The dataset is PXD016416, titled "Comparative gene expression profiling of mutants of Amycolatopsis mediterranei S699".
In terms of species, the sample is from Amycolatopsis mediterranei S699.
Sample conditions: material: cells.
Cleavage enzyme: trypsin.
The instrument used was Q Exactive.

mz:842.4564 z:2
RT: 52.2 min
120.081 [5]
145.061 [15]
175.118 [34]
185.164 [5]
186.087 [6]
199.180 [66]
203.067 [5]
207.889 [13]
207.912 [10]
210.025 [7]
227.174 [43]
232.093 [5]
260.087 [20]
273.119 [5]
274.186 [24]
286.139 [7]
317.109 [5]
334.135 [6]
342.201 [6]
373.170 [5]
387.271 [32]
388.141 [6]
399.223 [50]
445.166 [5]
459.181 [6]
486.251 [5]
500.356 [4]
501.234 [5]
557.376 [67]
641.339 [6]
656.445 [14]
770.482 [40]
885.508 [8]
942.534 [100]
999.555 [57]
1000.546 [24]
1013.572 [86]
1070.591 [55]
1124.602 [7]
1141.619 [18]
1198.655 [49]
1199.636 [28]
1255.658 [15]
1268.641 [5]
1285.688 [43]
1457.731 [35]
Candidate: LLD[+57.0215]SGQAGDNVGLLVR, 0.90
Modified residues: carbamidomethylation on D3; Molecular formula: C71H122N22O25; Share of listed intensity explained: 76%; Bond coverage: 14 of 15; Source protein: Elongation factor Tu (tuf, A0A9R0NR97); Protein positions: 268-283; Species: Amycolatopsis mediterranei; Order not fixed by the main ion series: none
Explained peaks:
120.081 [5] = ?
145.061 [15] = int(SG)
175.118 [34] = y(1)
185.164 [5] = ?
186.087 [6] = int(GQ)
199.180 [66] = a(2)
203.067 [5] = ?
207.889 [13] = ?
207.912 [10] = ?
210.025 [7] = ?
227.174 [43] = b(2)
232.093 [5] = int(D[+57.0215]S-CO)
260.087 [20] = int(D[+57.0215]S)
273.119 [5] = int(SGQ)
274.186 [24] = y(2)
286.139 [7] = int(LD[+57.0215])
317.109 [5] = int(D[+57.0215]SG)
334.135 [6] = ?
342.201 [6] = ?
373.170 [5] = int(LD[+57.0215]S)
387.271 [32] = y(3)
388.141 [6] = ?
399.223 [50] = b(3)
445.166 [5] = int(D[+57.0215]SGQ)
459.181 [6] = ?
486.251 [5] = b(4)
500.356 [4] = y(4)
501.234 [5] = ?
557.376 [67] = y(5)
641.339 [6] = ?
656.445 [14] = y(6)
770.482 [40] = y(7)
885.508 [8] = y(8)
942.534 [100] = y(9)
999.555 [57] = ?
1000.546 [24] = ?
1013.572 [86] = y(10)
1070.591 [55] = ?
1124.602 [7] = y(11)-NH3
1141.619 [18] = y(11)
1198.655 [49] = y(12)
1199.636 [28] = ?
1255.658 [15] = ?
1268.641 [5] = y(13)-NH3
1285.688 [43] = y(13)
1457.731 [35] = y(14)